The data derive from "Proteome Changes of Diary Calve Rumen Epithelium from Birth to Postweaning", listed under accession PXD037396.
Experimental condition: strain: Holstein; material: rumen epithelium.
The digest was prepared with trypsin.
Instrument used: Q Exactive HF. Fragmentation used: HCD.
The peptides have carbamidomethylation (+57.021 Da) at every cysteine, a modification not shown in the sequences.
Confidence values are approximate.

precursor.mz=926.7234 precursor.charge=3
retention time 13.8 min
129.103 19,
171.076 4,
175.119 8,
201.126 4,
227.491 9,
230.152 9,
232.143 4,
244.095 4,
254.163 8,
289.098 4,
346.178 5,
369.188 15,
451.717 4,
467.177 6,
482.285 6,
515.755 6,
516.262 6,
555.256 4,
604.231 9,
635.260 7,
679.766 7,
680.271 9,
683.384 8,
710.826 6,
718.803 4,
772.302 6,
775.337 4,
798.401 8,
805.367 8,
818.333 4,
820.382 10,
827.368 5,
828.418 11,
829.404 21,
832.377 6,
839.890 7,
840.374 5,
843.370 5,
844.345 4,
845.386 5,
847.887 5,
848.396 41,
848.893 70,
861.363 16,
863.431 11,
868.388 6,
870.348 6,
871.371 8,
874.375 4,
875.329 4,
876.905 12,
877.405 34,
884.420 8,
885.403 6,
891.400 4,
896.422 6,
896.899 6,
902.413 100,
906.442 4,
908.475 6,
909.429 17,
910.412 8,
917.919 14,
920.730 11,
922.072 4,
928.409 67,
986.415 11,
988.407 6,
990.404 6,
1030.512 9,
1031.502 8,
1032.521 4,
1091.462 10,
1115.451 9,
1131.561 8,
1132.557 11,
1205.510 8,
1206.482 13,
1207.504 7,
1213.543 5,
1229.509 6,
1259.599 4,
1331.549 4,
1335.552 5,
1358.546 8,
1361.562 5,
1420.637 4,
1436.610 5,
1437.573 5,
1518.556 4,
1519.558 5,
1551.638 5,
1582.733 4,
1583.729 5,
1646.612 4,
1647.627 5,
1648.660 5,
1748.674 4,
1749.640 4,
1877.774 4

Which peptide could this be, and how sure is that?
RPDGEGCVDENECQ[Deamidated]TKPGICENGR
Estimated confidence: high, 98%

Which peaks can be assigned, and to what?
y(1): 175.119
y(2): 232.143
y(3): 346.178
y(5): 635.260
y(7): 805.367
y(8): 902.413
y(8)^2+: 451.717
y(9): 1030.512
y(9)^2+: 515.755
y(10): 1131.561
y(12): 1420.637
y(12)^2+: 710.826
y(13)^2+: 775.337
y(14)^2+: 832.377
y(15)^2+: 896.899
y(21)^2+: 1205.510
b(2): 254.163
b(3): 369.188
b(5): 555.256
b(7): 772.302
b(8): 871.371
b(9): 986.415
b(10): 1115.451
b(11): 1229.509
b(12): 1358.546
b(12)^2+: 679.766
b(13): 1518.556
b(14): 1647.627
b(15): 1748.674
y(8)-18: 884.420
y(8)-17: 885.403
precursor-18^3+: 920.730
int(GEG): 244.095
y(9)^2+ isotope: 516.262
b(12)^2+ isotope: 680.271
y(10) isotope: 1132.557
b(13) isotope: 1519.558

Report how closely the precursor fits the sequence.
The deviation from the calculated m/z of 926.7219 is +1.6 ppm.

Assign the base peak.
The peak at m/z 902.413 is y(8): the last 8 residues (PGICENGR), charge 1+.

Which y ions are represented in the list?
y1, y2, y3, y5, y7, y8, y9, y10, y12, y13, y14, y15 and y21.

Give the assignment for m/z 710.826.
The signal at m/z 710.826 corresponds to y(12)^2+, namely the last 12 residues (CQTKPGICENGR), charge 2+.